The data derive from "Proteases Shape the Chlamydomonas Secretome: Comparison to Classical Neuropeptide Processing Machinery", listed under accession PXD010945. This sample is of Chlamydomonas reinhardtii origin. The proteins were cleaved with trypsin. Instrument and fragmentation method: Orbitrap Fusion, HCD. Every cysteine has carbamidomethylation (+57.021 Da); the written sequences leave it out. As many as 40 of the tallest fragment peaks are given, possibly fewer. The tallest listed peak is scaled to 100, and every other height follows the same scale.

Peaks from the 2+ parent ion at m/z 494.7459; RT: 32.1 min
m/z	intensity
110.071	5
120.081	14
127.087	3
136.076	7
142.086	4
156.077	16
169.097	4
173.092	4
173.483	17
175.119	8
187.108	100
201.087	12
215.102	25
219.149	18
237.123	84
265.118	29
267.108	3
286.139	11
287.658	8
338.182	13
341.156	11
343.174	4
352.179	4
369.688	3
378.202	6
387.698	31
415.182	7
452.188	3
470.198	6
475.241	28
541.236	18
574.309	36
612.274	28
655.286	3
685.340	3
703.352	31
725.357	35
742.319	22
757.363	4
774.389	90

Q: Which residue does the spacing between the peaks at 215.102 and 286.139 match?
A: Delta = 71.037; match: alanine (A) (residue mass 71.037).

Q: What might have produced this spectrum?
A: DVAEVHYR (prob. 0.99)

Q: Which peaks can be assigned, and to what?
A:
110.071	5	Imm-H
120.081	14	?
127.087	3	?
136.076	7	Imm-Y
142.086	4	?
156.077	16	?
169.097	4	?
173.092	4	internal AE-CO
173.483	17	?
175.119	8	y1
187.108	100	a2
201.087	12	internal AE
215.102	25	b2
219.149	18	?
237.123	84	?
265.118	29	?
267.108	3	?
286.139	11	b3
287.658	8	y4^2+
338.182	13	y2
341.156	11	?
343.174	4	y5-H2O^2+
352.179	4	y5^2+
369.688	3	?
378.202	6	?
387.698	31	y6^2+
415.182	7	b4
452.188	3	?
470.198	6	?
475.241	28	y3
541.236	18	?
574.309	36	y4
612.274	28	?
655.286	3	?
685.340	3	y5-H2O
703.352	31	y5
725.357	35	?
742.319	22	?
757.363	4	y6-NH3
774.389	90	y6

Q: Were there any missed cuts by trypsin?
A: No, none.

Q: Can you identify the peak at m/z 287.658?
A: m/z: 287.658 | Ion: y4^2+ | Description: the last 4 residues (VHYR), charge 2+